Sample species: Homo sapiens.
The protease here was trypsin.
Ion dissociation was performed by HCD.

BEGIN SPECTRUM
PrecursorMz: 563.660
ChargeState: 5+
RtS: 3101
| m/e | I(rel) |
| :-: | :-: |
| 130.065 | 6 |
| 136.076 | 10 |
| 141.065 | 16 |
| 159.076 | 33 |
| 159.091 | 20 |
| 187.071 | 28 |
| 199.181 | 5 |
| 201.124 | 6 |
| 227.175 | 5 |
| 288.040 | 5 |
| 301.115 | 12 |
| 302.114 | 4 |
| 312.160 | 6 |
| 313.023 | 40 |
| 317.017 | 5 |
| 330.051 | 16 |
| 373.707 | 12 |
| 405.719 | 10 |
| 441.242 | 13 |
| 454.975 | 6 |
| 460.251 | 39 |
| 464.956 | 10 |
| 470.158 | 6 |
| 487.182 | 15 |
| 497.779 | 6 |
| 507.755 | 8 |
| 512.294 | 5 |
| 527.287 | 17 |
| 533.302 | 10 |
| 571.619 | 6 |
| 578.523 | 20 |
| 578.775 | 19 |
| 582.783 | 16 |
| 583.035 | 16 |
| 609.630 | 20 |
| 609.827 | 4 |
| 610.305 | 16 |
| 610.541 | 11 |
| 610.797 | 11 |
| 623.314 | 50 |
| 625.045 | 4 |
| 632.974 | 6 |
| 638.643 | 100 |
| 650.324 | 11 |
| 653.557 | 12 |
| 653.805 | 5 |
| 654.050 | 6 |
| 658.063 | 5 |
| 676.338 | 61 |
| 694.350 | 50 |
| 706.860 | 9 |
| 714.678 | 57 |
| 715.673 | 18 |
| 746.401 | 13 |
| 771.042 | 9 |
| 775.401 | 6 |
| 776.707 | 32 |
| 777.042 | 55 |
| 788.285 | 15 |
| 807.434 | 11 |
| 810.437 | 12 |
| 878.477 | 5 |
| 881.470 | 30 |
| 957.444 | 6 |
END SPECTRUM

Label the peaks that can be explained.
512.294: y4, 746.401: y6, 373.707: y6^2, 527.287: y9^2, 650.324: y11^2, 706.860: y12^2, 775.401: y13^2, 571.619: y14^3, 609.630: y15^3, 638.643: y16^3, 676.338: y17^3, 714.678: y18^3, 776.707: y19^3, 187.071: b2, 487.182: b5, 788.285: b7, 470.158: b5-NH3, 159.076: a2, 201.124: internal LS, 301.115: internal DGQ, 302.114: internal WD, 136.076: imm Y, 159.091: imm W, 777.042: y19^3 M+1

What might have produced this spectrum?
GEDGQWDLSNYHLMDLGHPHHSIR
Match probability: 99%

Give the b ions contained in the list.
b2, b5 and b7.